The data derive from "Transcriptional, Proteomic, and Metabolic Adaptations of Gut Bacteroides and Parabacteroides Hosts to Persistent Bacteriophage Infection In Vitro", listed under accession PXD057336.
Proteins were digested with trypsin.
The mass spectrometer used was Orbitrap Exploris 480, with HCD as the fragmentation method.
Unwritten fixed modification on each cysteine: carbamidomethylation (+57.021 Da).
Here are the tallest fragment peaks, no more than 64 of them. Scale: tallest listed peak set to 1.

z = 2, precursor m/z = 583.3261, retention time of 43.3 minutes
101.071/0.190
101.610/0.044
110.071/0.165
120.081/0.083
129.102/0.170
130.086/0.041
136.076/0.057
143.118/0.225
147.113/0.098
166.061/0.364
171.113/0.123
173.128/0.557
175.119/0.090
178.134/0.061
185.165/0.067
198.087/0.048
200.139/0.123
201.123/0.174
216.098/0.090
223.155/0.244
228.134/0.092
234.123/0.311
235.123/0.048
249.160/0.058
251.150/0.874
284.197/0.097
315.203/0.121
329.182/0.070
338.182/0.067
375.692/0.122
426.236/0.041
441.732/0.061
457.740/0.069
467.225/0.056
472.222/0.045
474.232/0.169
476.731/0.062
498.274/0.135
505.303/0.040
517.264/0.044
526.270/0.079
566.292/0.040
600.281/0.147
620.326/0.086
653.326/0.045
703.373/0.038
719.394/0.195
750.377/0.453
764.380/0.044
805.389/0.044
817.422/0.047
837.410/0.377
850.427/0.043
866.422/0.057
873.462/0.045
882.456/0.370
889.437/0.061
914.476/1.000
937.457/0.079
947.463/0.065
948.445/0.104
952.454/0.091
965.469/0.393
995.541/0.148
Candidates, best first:
#1 GIIYVDKTEK - 0.99
Modifications: none; Formula: C53H88N12O17; Calculated mass: 1164.6390 Da; Stretches of unproven order: G1-I2, K7-E9
Fragment ions:
147.113	y1
505.303	y4
620.326	y5
719.394	y6
882.456	y7
441.732	y7++
995.541	y8
498.274	y8++
171.113	b2
284.197	b3
129.102	y1-H2O
130.086	y1-NH3
143.118	a2
136.076	imm. Y
Further peaks fit a co-eluting peptide: TVQSPSVEYR [z=2] - y1 175.119, b2 201.123, b3 329.182, y2 338.182, y3 467.225, y4 566.292, y5 653.326, y6 750.377, y7 837.410, y8 965.469